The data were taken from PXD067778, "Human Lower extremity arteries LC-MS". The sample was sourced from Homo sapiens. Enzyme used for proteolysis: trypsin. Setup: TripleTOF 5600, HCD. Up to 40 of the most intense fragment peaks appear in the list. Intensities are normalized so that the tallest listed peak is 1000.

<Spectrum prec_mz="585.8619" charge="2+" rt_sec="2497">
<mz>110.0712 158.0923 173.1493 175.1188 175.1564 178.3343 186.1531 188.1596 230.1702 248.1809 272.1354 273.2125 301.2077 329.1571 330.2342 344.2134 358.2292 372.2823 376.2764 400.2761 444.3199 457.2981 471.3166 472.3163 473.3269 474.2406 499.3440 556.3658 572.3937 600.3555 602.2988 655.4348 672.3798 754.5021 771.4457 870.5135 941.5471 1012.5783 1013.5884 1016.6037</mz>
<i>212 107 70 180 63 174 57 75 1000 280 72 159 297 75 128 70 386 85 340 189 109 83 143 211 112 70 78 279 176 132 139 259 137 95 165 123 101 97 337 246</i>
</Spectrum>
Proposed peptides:
1) (tmt)-AVVGVVAGGGR, 99%
Modified residues: a TMT 6/10/11-plex tag on the N-terminus
Chemical formula: C48[13C]4H92N15[15N]O14
Bonds covered: 7 of 10
Protein: Large ribosomal subunit protein uL2 (RPL8, P62917)
Residues: 164-174
Organism: Homo sapiens
Observed mass: 1169.709 Da
Residues whose order the peaks leave open: A7-G10
Explained peaks: 230.1702 -> intact tag; 301.2077 -> b1; 556.3658 -> b4; 655.4348 -> b5; 400.2761 -> b2; 175.1188 -> y1; 771.4457 -> y9; 273.2125 -> a1; 672.3798 -> y8; 870.5135 -> y10; 158.0923 -> y1-NH3; 754.5021 -> b6; 372.2823 -> a2; 499.3440 -> b3; 329.1571 -> y4-NH3; 272.1354 -> y3-NH3